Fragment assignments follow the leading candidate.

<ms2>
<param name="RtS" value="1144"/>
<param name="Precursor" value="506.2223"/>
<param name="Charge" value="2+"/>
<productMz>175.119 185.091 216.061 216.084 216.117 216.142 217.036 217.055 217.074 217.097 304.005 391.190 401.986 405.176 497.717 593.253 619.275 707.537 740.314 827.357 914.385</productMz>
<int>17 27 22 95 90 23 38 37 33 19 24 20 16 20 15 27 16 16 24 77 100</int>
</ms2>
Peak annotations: 175.12 -> y1, 185.09 -> b2, 391.19 -> y3, 405.18 -> y7-18(2+), 593.25 -> y5, 740.31 -> y6, 827.36 -> y7, 914.39 -> y8
First choice: PSSFSDSER
Confidence: 0.99
Molecular formula: C41H62N12O18
Calculated mass: 1010.4305 Da
Share of listed intensity explained: 41%
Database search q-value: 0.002
Source protein: LEM domain-containing protein 2 (LEMD2, E1B828)
Species: Bos taurus
Precursor neutral mass: 1010.430 Da

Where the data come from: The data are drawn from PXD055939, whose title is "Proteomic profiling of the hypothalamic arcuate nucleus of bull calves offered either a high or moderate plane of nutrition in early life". The material is from Bos taurus. Sample conditions: material: hypothalamic arcuate nucleus. Digest: trypsin. Acquisition: HCD on Q Exactive HF.